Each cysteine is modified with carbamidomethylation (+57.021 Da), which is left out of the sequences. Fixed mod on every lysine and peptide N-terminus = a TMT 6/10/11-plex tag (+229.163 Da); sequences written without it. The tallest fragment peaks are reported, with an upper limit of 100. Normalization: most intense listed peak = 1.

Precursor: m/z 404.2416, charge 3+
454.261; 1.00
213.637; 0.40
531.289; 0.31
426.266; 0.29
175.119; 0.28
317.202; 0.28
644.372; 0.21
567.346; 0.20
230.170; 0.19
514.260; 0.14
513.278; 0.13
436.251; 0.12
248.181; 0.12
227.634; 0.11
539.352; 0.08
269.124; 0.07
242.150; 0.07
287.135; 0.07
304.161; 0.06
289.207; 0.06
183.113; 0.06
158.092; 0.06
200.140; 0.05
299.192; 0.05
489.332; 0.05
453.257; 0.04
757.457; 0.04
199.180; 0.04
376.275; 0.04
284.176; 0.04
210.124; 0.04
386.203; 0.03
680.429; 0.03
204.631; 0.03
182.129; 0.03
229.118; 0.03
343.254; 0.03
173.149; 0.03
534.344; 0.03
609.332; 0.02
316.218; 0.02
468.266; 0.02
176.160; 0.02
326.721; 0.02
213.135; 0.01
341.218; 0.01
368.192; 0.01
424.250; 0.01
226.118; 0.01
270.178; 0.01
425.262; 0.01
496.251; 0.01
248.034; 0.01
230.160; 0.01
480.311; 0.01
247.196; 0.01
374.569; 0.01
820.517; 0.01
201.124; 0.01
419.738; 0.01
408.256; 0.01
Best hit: SHLIQVER (99%)
Mass error: -0.2 ppm
Bonds covered: 6 of 7
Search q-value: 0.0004
Source protein: Mitotic spindle assembly checkpoint protein MAD1 (MAD1L1, Q9Y6D9)
Species: Homo sapiens
Observed mass: 1209.703 Da
Peak identities:
158.092	y1-17
175.119	y1
201.124	internal VE-28
227.634	b2^2
229.118	internal VE
230.170	whole tag
242.150	internal IQ
284.176	b3^2
287.135	y2-17
289.207	a1
304.161	y2
317.202	b1
341.218	internal IQV
386.203	y3-17
426.266	a2
436.251	b2-18
454.261	b2
513.278	y4-18
514.260	y4-17
531.289	y4
539.352	a3
567.346	b3
644.372	y5
680.429	b4
757.457	y6

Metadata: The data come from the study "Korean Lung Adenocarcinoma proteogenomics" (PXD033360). Biological source: Homo sapiens. Sample details: material: lung tissue; clinical group: never-smoker lung adenocarcinoma without EGFR or ALK alteration; extract: tryptic peptides, high-pH reversed-phase fraction, global proteome; fraction: 18. The enzyme used for digestion was trypsin. Setup: Q Exactive, HCD.